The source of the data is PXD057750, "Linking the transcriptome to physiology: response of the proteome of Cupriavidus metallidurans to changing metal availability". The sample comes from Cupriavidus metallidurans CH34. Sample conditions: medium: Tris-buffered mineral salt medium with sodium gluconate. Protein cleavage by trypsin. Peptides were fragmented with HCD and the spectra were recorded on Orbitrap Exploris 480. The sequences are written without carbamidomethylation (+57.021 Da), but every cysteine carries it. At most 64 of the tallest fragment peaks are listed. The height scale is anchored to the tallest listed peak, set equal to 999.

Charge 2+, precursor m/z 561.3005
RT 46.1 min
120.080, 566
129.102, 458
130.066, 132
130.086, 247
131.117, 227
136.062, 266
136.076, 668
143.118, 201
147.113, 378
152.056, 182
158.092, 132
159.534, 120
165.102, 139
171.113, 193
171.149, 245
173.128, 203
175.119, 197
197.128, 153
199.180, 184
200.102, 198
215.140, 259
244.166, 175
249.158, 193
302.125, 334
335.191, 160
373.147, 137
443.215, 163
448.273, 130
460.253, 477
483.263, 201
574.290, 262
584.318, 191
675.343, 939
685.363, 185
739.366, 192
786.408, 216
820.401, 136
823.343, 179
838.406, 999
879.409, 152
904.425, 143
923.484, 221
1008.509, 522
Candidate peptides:
#1 LGLYTNPSTR (99%)
Modified residues: none
Formula: C49H80N14O16
Calculated monoisotopic mass: 1120.5877 Da
Matched intensity: 41%
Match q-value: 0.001
From protein: Amidase (Rmet_4787, Q1LDX7)
Order not fixed by the main ion series: P7-T9
Assignments:
136.076,imm. Y
143.118,a2
158.092,y1-NH3
171.113,b2
175.119,y1
460.253,y4
574.290,y5
675.343,y6
820.401,y7-H2O
838.406,y7
1008.509,y9